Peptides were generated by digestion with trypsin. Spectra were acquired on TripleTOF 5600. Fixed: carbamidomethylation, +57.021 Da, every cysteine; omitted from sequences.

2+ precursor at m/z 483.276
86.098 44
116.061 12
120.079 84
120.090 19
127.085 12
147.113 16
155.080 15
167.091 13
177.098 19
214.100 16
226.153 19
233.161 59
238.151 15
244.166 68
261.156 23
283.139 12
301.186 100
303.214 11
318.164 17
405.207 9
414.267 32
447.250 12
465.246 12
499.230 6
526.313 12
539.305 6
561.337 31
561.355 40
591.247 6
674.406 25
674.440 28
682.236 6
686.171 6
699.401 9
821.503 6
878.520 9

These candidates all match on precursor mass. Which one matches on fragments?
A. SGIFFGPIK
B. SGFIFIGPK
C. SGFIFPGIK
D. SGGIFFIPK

B, namely SGFIFIGPK. The matched b and y ions number 6 for A, 8 for B, 6 for C and 4 for D.

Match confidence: 99%
Explained peaks:
y3: 301.186
imm F: 120.079
y2: 244.166
imm L/I: 86.098
y4: 414.267
y5: 561.337
y2-H2O: 226.153
y1: 147.113
internal GP: 155.080
internal GFIF: 465.246
internal GP-CO: 127.085
b4: 405.207
y8: 878.520
y7: 821.503